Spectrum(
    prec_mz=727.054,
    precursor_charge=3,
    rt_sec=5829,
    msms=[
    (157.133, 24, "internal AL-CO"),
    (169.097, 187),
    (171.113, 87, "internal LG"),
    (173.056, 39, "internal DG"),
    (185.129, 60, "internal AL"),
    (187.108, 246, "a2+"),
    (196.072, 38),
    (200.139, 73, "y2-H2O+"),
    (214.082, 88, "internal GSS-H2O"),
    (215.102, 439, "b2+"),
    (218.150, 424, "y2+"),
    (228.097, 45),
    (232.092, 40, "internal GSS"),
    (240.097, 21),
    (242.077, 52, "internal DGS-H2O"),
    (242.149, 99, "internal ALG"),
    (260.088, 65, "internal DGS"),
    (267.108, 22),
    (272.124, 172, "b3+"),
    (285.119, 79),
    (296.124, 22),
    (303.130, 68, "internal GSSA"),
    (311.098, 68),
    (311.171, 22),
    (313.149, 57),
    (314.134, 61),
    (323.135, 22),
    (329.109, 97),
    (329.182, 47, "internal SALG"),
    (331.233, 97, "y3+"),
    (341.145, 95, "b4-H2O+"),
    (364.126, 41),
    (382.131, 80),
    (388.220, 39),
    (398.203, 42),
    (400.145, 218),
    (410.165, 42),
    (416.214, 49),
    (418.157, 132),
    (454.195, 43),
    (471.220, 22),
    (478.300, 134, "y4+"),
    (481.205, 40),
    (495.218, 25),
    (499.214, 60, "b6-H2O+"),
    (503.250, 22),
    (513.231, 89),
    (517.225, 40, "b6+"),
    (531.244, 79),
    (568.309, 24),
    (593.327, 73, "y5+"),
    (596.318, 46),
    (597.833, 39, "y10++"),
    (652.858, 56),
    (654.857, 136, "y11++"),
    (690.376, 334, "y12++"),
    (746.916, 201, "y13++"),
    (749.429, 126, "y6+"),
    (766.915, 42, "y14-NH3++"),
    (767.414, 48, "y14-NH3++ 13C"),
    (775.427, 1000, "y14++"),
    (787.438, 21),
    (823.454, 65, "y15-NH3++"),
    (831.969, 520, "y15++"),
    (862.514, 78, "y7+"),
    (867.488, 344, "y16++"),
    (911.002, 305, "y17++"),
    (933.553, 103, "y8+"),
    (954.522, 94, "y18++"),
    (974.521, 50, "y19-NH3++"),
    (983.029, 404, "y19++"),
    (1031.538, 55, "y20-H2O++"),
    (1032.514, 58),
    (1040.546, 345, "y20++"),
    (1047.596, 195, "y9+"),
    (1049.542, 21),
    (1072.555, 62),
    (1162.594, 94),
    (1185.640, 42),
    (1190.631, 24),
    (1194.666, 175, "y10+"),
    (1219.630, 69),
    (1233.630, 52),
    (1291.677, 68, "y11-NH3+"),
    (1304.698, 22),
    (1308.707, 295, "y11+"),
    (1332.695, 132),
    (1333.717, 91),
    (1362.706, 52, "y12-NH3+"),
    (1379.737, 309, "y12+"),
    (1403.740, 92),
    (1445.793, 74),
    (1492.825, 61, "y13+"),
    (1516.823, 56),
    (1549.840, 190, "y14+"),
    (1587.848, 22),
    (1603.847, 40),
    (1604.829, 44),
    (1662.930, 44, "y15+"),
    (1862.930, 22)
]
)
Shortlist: {"VDGSSALGLANFNAIRDFIAK": 0.99}
Modified residues: none
Calculated mass: 2178.1433 Da
Protein match: Collagen alpha-3(VI) chain (COL6A3, P12111)
Protein's organism: Homo sapiens
Residues the ladder does not order: A20-K21

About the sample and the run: The origin of the sample is Homo sapiens. Experimental condition: material: lung tissue; clinical group: adjacent non-malignant lung tissue; method: nanoLC-MS/MS, Q Exactive Plus, data-dependent, label-free. The experiment used HCD for fragmentation.